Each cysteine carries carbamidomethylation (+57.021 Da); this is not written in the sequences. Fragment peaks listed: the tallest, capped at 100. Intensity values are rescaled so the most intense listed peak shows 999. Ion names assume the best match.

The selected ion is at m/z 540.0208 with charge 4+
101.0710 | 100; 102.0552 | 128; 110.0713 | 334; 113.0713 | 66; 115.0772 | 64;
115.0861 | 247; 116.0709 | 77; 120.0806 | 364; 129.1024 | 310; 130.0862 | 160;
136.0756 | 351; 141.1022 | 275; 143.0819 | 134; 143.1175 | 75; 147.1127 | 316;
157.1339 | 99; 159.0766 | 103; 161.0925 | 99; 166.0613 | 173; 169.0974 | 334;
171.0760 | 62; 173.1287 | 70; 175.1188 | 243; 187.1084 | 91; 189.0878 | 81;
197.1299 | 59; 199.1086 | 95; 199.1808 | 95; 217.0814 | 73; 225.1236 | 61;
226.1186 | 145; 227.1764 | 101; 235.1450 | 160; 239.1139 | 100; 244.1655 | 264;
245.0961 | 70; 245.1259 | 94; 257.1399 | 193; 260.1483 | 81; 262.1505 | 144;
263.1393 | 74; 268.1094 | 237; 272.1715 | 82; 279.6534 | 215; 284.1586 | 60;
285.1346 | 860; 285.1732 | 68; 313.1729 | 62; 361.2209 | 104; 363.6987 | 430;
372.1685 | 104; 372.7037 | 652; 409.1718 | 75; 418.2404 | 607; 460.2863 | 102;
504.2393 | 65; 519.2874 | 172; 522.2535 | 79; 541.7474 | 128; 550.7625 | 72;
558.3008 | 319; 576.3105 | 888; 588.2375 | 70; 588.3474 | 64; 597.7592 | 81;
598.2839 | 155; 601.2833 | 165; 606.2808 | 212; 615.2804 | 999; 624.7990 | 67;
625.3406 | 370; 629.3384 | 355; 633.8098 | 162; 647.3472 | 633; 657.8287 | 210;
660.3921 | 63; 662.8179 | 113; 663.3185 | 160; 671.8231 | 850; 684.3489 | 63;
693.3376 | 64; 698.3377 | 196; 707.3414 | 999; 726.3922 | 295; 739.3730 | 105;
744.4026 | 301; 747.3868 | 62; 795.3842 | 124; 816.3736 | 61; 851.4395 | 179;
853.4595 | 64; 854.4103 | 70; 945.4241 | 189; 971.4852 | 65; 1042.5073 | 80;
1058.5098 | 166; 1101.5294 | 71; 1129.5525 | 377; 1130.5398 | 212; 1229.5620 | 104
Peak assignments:
b12++	707.34
b10++	615.28
y6	576.31
b2	285.13
b11++	671.82
y8++	372.70
y7	647.35
y4	418.24
y8-H2O++	363.70
Imm-F	120.08
y7-H2O	629.34
Imm-H	110.07
AP internal	169.10
y6-H2O	558.30
y8	744.40
y8-H2O	726.39
AP-CO internal	141.10
y1	175.12
y6-H2O++	279.65
b10-H2O++	606.28
b12-H2O++	698.34
a2	257.14
y5	519.29
b11-H2O++ 13C	663.32
PAG internal	226.12
y2	262.15
Imm-E	102.06
b11-H2O++	662.82
y3	361.22
b3	372.17
b10	1229.56
GT internal	159.08
Imm-Q	101.07
y2-NH3	245.13
VS internal	187.11
y5++	260.15
SE-CO internal	189.09
SE internal	217.08
b9++	550.76
b5	588.24
Putative IDs:
1) FHSSEIQRDELAPAGTGVSR (99%)
Formula: C91H145N29O32; Mass error: -3.2 ppm; Matched intensity: 62%; Protein: Amyloid beta precursor like protein 1 (APLP1, P51693); Protein's organism: Homo sapiens; Order not shown by the fragments: F1-H2, S4-E5, I6-D9

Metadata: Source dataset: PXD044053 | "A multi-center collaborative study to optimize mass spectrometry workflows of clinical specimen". Source species: Homo sapiens. The peptides come from proteins digested with trypsin. The method of fragmentation was HCD.